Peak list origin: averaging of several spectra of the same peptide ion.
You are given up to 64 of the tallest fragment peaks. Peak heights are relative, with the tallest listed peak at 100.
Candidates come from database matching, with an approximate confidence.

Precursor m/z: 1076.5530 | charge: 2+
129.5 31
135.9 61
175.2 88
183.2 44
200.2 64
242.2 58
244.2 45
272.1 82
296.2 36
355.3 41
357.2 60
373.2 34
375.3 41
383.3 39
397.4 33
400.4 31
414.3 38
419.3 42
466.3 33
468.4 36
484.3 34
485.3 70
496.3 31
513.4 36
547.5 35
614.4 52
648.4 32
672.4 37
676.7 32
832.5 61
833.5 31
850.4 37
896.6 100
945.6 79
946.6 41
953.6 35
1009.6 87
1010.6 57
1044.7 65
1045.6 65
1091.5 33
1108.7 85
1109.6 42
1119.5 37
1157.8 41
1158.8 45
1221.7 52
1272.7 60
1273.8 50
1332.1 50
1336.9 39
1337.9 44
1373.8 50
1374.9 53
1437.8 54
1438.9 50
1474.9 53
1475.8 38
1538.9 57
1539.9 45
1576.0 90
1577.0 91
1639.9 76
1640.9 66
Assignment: LQDGVTTTDIVLTM(+15.99)TQMLR [99%]
Modifications: oxidation on M14 | Chemical formula: C90H158N24O32S2 | Intensity explained: 41% | Order not shown by the fragments: L1-Q2, T13-M14, M17-L18
What each peak is:
ion	m/z
y1	175.2
y3	419.3
y4	547.5
y5	648.4
y7	896.6
y8	1009.6
y9	1108.7
y10	1221.7
y11	1336.9
y12	1437.8
y13	1538.9
y14	1639.9
b2	242.2
b3	357.2
b4	414.3
b5	513.4
b6	614.4
b10	1044.7
b5-NH3	496.3
y8 iso1	1010.6
y9 iso1	1109.6
y12 iso1	1438.9
y13 iso1	1539.9
y14 iso1	1640.9

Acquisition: Material from Zea mays was analysed. How were the ions fragmented? By HCD. Fragments were measured at unit resolution, so match them within 0.5 m/z.